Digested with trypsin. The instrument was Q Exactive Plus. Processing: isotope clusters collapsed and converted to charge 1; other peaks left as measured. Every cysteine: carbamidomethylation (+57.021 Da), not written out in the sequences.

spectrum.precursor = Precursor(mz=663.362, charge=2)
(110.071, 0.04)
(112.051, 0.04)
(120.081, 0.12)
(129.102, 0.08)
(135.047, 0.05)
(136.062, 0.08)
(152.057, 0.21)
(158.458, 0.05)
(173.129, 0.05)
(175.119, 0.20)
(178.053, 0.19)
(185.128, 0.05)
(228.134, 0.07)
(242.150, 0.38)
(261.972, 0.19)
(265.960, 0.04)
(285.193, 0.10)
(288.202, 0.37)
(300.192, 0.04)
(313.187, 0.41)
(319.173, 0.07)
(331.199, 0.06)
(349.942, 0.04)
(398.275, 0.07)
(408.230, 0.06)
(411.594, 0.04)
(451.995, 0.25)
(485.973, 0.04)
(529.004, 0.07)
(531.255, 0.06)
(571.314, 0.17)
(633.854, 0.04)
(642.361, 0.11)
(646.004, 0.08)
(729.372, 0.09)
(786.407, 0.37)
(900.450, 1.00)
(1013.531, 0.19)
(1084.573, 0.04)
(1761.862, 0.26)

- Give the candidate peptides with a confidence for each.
  AGIAINGSAPADIR
ID confidence: almost certain

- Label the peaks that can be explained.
  900.450 is y9 | 313.187 is b4 | 242.150 is b3 | 786.407 is y8 | 288.202 is y2 | 175.119 is y1 | 1013.531 is y10 | 571.314 is y5 | 642.361 is y6 | 285.193 is a4 | 228.134 is internal IN | 185.128 is internal IA | 1084.573 is y11

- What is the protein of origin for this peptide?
  Cyclopropane-fatty-acyl-phospholipid synthase (cfa, P0A9H7), residues 27 to 40.

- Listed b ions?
  b3 and b4.

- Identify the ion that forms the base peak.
  The peak at m/z 900.450 belongs to y9, i.e. the last 9 residues (NGSAPADIR), charge 1+.

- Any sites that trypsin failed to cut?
  It has none.